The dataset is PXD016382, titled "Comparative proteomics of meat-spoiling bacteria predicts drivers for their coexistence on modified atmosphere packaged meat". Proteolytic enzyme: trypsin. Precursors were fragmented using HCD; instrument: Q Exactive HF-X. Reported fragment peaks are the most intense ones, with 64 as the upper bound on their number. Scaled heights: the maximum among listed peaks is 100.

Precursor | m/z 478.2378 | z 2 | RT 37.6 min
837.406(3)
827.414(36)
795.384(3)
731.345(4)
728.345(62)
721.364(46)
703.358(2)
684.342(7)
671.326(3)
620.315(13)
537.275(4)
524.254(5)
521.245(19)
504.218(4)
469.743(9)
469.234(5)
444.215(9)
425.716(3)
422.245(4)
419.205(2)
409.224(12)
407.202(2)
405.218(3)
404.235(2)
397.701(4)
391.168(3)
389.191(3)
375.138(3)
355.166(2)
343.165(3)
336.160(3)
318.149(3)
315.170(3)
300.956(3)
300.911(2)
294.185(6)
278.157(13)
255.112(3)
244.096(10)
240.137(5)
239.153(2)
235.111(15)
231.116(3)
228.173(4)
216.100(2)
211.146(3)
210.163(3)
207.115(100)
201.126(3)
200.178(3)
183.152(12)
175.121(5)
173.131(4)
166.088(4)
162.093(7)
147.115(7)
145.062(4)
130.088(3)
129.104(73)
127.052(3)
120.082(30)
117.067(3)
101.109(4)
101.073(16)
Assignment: SFTVNEMK
ID confidence: confident
Other contenders: none
Precursor error: +13.6 ppm
Matched intensity: 60%
Precursor neutral mass: 954.461 Da
Order not fixed by the main ion series: S1-F2
Ions assigned:
147.115 y1
278.157 y2
407.202 y3
521.245 y4
620.315 y5
721.364 y6
235.111 b2
336.160 b3
129.104 y1-18
130.088 y1-17
389.191 y3-18
504.218 y4-17
703.358 y6-18
425.716 y7-18^2
318.149 b3-18
207.115 a2
469.234 precursor-18^2
173.131 int TV-28
201.126 int TV
216.100 int NE-28
244.096 int NE
315.170 int TVN
343.165 int VNE
375.138 int NEM
444.215 int TVNE
101.109 imm(K)
120.082 imm(F)